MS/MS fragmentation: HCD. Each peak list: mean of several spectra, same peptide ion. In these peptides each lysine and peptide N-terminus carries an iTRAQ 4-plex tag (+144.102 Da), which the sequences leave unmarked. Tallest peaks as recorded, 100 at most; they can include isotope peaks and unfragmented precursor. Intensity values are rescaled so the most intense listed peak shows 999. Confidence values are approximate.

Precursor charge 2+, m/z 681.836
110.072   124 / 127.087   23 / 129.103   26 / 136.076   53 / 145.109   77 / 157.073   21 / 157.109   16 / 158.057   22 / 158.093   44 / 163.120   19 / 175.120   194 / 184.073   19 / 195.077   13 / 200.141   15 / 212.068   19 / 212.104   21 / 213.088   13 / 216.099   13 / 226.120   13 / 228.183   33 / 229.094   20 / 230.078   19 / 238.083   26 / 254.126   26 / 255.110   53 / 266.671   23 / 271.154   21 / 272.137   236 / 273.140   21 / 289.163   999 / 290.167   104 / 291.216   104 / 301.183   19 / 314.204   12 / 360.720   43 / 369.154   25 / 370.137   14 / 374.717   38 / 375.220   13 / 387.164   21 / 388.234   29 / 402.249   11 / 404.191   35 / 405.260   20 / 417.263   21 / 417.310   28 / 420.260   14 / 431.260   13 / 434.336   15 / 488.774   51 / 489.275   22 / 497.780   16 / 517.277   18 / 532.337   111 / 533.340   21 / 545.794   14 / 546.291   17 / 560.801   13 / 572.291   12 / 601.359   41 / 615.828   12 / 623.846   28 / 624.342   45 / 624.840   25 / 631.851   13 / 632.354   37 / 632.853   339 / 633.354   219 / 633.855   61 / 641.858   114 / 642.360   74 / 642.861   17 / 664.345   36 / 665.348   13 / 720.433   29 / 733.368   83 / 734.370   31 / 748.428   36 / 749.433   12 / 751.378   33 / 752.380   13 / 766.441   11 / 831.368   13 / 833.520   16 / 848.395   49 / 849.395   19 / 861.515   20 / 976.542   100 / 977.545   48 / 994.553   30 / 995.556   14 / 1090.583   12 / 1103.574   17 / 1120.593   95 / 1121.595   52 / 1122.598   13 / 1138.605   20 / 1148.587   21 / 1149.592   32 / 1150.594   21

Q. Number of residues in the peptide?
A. The peptide has 8 residues.

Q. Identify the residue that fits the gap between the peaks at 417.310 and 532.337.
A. The residue matching the gap of 115.027 is aspartate (D), residue mass 115.027.

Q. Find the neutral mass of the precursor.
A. 1361.657 Da, the result of (m/z minus 1.00728) times 2.

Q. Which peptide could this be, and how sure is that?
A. KDS[Phospho]FLDNR, probability 0.99

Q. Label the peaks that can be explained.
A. 289.163 y2; 632.853 precursor-98(2+); 272.137 y2-17; 633.354 precursor-98(2+)+i; 175.120 y1; 532.337 b2; 290.167 y2+i; 976.542 b6-98; 733.368 y6-98; 145.109 whole tag; 633.855 precursor-98(2+)+2i; 488.774 b6-98(2+); 848.395 y7-98; 977.545 b6-98+i; 158.093 y1-17; 601.359 b3-98; 374.717 b4-98(2+); 664.345 y5; 748.428 b4-98; 404.191 y3; 734.370 y6-98+i; 417.310 b1; 489.275 b6-98(2+)+i; 273.140 y2-17+i; 533.340 b2+i; 387.164 y3-17; 271.154 y2-18; 861.515 b5-98; 230.078 DN internal; 849.395 y7-98+i; 517.277 y4; 546.291 b7-98(2+)+i; 157.109 y1-18; 545.794 b7-98(2+); 665.348 y5+i; 431.260 b5-98(2+); 375.220 b4-98(2+)+i; 749.433 b4-98+i; 1090.583 b7-98

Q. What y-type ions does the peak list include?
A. y1, y2, y3, y4 and y5.

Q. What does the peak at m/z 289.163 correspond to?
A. That peak, m/z 289.163, is y2: the last 2 residues (NR), charge 1+.

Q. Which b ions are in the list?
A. b1 and b2.